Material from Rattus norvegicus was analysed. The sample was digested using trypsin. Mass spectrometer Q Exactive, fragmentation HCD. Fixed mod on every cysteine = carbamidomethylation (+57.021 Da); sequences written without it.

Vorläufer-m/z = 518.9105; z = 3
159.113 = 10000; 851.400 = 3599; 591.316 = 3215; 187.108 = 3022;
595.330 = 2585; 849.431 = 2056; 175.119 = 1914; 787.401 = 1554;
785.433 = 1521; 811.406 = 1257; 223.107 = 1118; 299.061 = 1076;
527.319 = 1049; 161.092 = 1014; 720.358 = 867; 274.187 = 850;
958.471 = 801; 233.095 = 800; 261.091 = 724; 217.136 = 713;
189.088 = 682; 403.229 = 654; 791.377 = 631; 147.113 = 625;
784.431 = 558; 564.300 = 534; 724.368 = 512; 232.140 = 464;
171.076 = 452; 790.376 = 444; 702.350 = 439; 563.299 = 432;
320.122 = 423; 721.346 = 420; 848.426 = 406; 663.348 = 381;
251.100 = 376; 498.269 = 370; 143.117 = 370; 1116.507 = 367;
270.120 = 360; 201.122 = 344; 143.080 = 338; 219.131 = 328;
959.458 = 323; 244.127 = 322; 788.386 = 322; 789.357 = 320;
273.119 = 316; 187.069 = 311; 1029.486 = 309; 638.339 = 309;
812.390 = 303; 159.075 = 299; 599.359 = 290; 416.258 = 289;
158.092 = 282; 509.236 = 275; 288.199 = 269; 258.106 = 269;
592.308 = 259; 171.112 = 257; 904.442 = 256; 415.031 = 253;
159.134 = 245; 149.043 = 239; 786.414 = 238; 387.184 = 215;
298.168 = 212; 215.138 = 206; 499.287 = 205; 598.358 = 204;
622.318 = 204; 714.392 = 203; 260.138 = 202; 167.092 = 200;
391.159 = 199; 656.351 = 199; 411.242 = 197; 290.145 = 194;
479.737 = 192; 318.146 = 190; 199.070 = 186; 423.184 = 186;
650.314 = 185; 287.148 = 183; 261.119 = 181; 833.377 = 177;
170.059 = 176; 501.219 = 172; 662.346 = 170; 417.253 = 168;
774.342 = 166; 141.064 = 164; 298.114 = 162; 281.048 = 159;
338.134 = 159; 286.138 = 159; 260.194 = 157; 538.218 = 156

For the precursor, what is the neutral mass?
With 1.00728 as the proton mass, (m/z − 1.00728) × 3 = 1553.710 Da.

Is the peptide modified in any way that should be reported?
The answer is no.

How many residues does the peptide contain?
Length: 14 residues.

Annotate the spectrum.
[(175.119, "y1"), (274.187, "y2"), (411.242, "y3"), (498.269, "y4"), (595.330, "y5"), (298.168, "y5++"), (724.368, "y6"), (811.406, "y7"), (958.471, "y8"), (479.737, "y8++"), (189.088, "b2"), (158.092, "y1-NH3"), (171.076, "b2-H2O"), (258.106, "b3-H2O"), (161.092, "a2")]

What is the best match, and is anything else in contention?
TSSYSAFSEPSHVR
Reliability: 99%

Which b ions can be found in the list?
b2.